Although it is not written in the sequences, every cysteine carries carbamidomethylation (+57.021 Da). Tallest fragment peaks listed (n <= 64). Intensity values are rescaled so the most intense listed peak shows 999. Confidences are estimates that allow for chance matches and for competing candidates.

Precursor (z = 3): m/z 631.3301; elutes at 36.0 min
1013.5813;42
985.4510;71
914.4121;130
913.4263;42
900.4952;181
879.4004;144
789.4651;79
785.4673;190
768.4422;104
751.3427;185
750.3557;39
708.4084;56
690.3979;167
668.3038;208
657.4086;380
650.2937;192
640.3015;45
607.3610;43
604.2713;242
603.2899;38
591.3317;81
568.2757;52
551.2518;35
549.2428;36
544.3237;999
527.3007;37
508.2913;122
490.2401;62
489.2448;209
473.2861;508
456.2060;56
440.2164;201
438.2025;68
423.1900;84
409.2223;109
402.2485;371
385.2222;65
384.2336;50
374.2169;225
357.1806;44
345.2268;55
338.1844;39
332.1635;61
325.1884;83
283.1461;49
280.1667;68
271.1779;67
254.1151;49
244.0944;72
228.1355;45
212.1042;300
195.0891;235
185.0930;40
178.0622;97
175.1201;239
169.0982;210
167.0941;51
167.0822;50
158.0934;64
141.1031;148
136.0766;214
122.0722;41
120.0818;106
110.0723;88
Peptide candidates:
* GHPSSTTPNLDQLAAGGLR (secure)
Mods: none
Theoretical neutral mass: 1890.9548 Da
Share of listed intensity explained: 61%
Observed mass: 1890.968 Da
Stretches of unproven order: G1-H2, P3-T7, P8-N9, G17-L18
Labelled peaks: 175.1201: y1 +R | 345.2268: y3 +GL | 402.2485: y4 +G | 473.2861: y5 +A | 544.3237: y6 +A | 657.4086: y7 +L | 785.4673: y8 +Q | 900.4952: y9 +D | 1013.5813: y10 +L | 195.0891: b2 +GH | 668.3038: b7 | 879.4004: b9 +PN | 158.0934: y1-NH3 | 271.1779: y2-NH3 | 385.2222: y4-NH3 | 527.3007: y6-NH3 | 768.4422: y8-NH3 | 549.2428: b6-H2O | 650.2937: b7-H2O | 167.0941: a2 | 167.0822: internal PS-H2O | 185.0930: internal PS | 212.1042: internal PN | 228.1355: internal NL | 244.0944: internal DQ | 325.1884: internal PNL | 357.1806: internal LDQ | 440.2164: internal PNLD | 568.2757: internal PNLDQ | 110.0723: imm. H

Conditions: Organism: Homo sapiens. The method of fragmentation was HCD.